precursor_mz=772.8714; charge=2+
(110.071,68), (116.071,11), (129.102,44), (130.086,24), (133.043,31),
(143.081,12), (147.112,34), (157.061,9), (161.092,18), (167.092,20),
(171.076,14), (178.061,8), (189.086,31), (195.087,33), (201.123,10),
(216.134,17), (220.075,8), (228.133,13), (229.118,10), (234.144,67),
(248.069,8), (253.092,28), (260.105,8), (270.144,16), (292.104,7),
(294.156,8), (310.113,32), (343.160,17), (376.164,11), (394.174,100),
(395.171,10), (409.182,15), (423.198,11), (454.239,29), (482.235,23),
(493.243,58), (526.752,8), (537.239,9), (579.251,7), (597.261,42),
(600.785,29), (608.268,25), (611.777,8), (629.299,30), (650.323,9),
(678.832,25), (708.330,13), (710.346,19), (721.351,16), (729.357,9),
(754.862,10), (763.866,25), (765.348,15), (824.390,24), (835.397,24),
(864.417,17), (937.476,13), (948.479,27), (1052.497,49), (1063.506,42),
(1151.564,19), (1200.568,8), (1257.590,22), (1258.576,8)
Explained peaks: imm. H 110.071, y1-H2O 129.102, y1-NH3 130.086, imm. C(cam) 133.043, y1 147.112, a2 161.092, internal-GH-CO 167.092, b2-H2O 171.076, b2 189.086, internal-GH 195.087, internal-TV 201.123, y2-H2O 216.134, internal-C(cam)S-CO 220.075, internal-LN 228.133, internal-DL 229.118, y2 234.144, internal-C(cam)S 248.069, internal-HD 253.092, internal-VC(cam) 260.105, b3-H2O 270.144, internal-VGH 294.156, internal-GHD 310.113, internal-DLN 343.160, y3-H2O 376.164, y3 394.174, internal-VGHD 409.182, internal-GHDL 423.198, a5 454.239, b5 482.235, y4 493.243, b10 2+ 526.752, b6-H2O 579.251, b6 597.261, y10 2+ 600.785, y5 608.268, y11 2+ 629.299, y12 2+ 678.832, b7 710.346, y6 721.351, y13 2+ 729.357, p-H2O 2+ 763.866, b8 824.390, y7 835.397, b9 937.476, y8 948.479, b10 1052.497, y9 1063.506, b11 1151.564, y10 1200.568, y11 1257.590
Top candidate: STVGHDLNLDVC(cam)SK [99%]
Modifications: carbamidomethylation on C12; Mass error: -1.2 ppm; Matched intensity: 90%; Backbone bonds with an ion: 13 of 13; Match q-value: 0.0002; Precursor neutral mass: 1543.728 Da; Stretches of unproven order: none

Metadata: The digest was prepared with trypsin. Fragmentation type: HCD.